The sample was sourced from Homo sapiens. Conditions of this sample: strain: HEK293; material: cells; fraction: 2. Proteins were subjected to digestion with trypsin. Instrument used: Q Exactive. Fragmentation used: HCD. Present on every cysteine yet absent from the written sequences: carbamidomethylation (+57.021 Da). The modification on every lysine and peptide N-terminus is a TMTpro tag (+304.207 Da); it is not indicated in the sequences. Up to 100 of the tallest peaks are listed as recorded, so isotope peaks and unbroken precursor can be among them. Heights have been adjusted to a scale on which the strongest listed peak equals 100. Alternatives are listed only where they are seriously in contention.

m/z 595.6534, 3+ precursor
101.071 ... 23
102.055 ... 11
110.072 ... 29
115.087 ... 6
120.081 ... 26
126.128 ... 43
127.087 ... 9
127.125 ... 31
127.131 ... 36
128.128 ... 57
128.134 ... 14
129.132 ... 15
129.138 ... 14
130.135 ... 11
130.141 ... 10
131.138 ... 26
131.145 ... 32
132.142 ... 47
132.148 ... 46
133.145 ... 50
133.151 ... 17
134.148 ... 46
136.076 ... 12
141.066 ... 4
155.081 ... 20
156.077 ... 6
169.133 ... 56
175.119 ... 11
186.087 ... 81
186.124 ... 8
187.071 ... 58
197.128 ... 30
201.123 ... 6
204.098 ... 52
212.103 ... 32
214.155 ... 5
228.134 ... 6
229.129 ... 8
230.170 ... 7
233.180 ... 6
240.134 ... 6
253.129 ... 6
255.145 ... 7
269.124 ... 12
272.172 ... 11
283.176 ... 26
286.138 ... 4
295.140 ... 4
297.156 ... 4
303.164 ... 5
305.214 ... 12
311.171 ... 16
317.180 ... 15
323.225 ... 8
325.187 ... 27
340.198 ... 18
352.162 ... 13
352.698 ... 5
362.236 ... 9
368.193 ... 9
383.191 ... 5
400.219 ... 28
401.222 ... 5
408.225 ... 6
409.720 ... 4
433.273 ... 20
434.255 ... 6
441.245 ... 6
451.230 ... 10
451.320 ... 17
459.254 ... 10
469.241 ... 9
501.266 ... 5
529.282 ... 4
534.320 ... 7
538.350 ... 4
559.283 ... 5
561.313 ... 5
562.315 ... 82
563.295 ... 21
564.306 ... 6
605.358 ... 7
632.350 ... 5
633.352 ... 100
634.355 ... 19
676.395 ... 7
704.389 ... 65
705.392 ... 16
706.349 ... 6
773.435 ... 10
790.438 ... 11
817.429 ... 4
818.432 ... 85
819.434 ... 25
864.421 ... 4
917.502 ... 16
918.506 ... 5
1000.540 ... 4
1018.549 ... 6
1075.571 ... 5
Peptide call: GAEAANVTGPGGVPVQG
Reliability: almost certain
Competing matches: none
PTMs: only the fixed ones
Chemical formula: C70[13C]7H126N20[15N]2O26
Backbone bonds with an ion: 12 of 16
Protein match: Y-box-binding protein 1 (YBX1, P67809)
Position in protein: 119-135
Taxon: Homo sapiens
Precursor neutral mass: 1783.938 Da
Order not shown by the fragments: P10-V13, Q16-G17
Fragment assignments:
y2 +QG: 204.098
y3 +V: 303.164
y4 +P: 400.219
b1 +G: 362.236
b2 +A: 433.273
b3 +E: 562.315
b4 +A: 633.352
b5 +A: 704.389
b6 +N: 818.432
b7 +V: 917.502
b8 +T: 1018.549
b9 +G: 1075.571
y2-H2O: 186.087
y2-NH3: 187.071
y3-NH3: 286.138
y4-NH3: 383.191
b8-H2O: 1000.540
a3: 534.320
a4: 605.358
a5: 676.395
a6: 790.438
GPG internal: 212.103
GPGG internal: 269.124
PGGV internal: 311.171
PVQ internal: 325.187
PGGVP internal: 408.225
imm. Q: 101.071
imm. E: 102.055
cleaved tag: 305.214
reporter ion: 126.128
reporter ion: 127.125
reporter ion: 127.131
reporter ion: 128.128
reporter ion: 128.134
reporter ion: 129.132
reporter ion: 129.138
reporter ion: 130.135
reporter ion: 130.141
reporter ion: 131.138
reporter ion: 131.145
reporter ion: 132.142
reporter ion: 132.148
reporter ion: 133.145
reporter ion: 133.151
reporter ion: 134.148
y4 M+1: 401.222
b4 M+1: 634.355
b5 M+1: 705.392
b6 M+1: 819.434
b7 M+1: 918.506